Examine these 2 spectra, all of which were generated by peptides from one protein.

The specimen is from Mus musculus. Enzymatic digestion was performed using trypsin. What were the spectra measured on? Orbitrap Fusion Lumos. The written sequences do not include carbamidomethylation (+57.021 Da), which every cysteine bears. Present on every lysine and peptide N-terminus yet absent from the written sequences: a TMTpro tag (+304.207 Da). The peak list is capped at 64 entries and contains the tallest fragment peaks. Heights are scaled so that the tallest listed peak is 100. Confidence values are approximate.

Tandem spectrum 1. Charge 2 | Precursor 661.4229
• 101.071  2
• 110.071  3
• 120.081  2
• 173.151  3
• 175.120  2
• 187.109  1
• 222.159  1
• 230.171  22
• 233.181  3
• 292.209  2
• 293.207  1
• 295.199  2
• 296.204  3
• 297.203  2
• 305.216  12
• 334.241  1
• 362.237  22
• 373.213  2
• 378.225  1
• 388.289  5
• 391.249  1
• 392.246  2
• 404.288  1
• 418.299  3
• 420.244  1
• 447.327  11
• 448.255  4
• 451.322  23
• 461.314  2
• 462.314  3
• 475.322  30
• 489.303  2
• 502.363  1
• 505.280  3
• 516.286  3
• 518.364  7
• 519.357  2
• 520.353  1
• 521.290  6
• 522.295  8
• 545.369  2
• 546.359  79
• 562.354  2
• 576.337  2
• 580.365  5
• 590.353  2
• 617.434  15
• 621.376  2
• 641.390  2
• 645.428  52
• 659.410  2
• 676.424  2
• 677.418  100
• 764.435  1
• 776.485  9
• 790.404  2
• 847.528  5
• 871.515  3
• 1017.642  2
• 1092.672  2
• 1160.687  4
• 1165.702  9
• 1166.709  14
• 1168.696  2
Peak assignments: 305.216 (whole tag), 334.241 (a1+), 362.237 (b1+), 447.327 (a2+), 451.322 (y1+), 475.322 (b2+), 518.364 (a3+), 546.359 (b3+), 562.354 (y2-H2O+), 580.365 (y2+), 617.434 (a4+), 645.428 (b4+), 659.410 (y3-H2O+), 677.418 (y3+), 776.485 (y4+), 847.528 (y5+)
Best candidate: GIAVPEK - 99%

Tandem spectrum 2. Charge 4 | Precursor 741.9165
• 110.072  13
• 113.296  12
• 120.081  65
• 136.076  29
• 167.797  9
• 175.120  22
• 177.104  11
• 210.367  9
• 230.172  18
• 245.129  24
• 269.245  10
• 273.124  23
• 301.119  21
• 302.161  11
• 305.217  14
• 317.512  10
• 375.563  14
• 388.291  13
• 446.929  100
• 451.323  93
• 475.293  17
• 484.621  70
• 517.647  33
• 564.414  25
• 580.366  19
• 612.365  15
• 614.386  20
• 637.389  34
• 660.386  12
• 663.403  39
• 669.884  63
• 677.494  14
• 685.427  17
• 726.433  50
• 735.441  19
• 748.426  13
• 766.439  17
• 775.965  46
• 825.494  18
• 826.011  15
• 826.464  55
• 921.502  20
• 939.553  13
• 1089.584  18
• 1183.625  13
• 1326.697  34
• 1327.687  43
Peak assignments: 110.072 (immonium H), 120.081 (immonium F), 136.076 (immonium Y), 305.217 (whole tag), 375.563 (b4+++), 446.929 (b6+++), 451.323 (y1+), 484.621 (b7+++), 517.647 (b8+++), 580.366 (y2+), 637.389 (y3+), 669.884 (b6++), 726.433 (b7++), 748.426 (y4-H2O+), 766.439 (y4+), 775.965 (b8++), 825.494 (b9++)
Best candidate: KYSHVDLVVMVDGFEGEK - 99%

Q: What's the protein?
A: Serine--tRNA ligase, cytoplasmic (Sars1, P26638).

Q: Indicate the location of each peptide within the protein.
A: KYSHVDLVVMVDGFEGEK (167-184), GIAVPEK (449-455).

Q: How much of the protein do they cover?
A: The peptides include 25 of the 512 residues of the protein (5%).